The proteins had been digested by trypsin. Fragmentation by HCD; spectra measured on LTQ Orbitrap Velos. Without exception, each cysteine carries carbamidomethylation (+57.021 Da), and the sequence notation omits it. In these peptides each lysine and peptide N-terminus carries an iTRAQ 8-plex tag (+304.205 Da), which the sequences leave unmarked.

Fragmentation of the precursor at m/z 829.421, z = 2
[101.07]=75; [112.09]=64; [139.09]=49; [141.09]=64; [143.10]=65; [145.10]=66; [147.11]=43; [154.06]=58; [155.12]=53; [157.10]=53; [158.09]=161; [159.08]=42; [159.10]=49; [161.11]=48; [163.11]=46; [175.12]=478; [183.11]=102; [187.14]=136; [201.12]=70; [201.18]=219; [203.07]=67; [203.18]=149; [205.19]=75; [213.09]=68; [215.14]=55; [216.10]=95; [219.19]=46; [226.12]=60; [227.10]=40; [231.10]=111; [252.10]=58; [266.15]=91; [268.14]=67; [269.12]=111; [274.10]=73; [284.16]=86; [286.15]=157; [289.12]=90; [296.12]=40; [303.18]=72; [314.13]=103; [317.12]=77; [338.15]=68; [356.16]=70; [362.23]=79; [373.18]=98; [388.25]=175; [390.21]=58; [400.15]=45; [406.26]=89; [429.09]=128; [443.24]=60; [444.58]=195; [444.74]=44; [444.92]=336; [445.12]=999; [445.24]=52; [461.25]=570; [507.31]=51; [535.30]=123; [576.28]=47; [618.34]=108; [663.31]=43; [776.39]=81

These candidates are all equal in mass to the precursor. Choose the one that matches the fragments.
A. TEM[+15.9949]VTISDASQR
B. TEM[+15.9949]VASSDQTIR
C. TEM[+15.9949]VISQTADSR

A, namely TEM[+15.9949]VTISDASQR. Matched b and y ions by option: 9 for A, 3 for B and 3 for C.

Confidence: very high, 99%
Fragment ions: imm(Q) (101.07) | imm(R-NH3) (112.09) | y1-NH3 (158.09) | y1 (175.12) | internal SDA (274.10) | y2-NH3 (286.15) | y2 (303.18) | y3-NH3 (373.18) | y3 (390.21) | b1 (406.26) | y4-H2O (443.24) | y4 (461.25) | a2 (507.31) | b2 (535.30) | y5 (576.28) | b3-CH4SO (618.34) | y6 (663.31) | y7 (776.39)